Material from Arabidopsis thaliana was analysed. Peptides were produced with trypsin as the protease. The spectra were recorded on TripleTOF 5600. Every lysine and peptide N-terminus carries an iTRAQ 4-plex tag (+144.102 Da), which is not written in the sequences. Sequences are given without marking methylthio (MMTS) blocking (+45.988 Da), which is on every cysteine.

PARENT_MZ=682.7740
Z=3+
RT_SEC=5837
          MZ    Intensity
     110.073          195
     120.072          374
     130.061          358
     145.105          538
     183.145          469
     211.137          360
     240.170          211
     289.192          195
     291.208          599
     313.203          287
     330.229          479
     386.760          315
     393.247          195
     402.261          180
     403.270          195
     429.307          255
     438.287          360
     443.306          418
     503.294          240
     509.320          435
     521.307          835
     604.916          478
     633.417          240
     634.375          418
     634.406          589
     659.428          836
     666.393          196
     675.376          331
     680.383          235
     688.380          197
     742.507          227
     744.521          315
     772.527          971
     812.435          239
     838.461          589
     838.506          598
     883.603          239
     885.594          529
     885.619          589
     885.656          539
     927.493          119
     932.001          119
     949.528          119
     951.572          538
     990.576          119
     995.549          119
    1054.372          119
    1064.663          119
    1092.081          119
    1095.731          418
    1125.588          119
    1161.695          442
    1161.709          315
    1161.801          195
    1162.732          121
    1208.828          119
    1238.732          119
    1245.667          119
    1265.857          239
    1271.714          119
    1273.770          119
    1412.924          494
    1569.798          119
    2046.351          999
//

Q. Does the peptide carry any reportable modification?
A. Modifications to report: none.

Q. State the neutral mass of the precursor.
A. First m/z − 1.00728, then × 3: 2045.300 Da.

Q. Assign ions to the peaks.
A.
- y3, 521.31
- y7, 951.57
- y8, 1064.66
- y9, 1161.70
- b3, 659.43
- b4, 772.53
- b4^2, 386.76
- b5, 885.59
- b5^2, 443.31
- b7, 1095.73
- b8, 1208.83
- b8^2, 604.92
- b9, 1265.86
- b9^2, 633.42
- b10, 1412.92
- y3-H2O, 503.29
- a4, 744.52

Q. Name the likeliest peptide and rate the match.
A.
1. KLELIPLIGFLTEK (firm, 99%)

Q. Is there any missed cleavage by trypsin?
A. Missed cleavages: 1; C-terminal to K1.

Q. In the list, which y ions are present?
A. y3, y7, y8 and y9.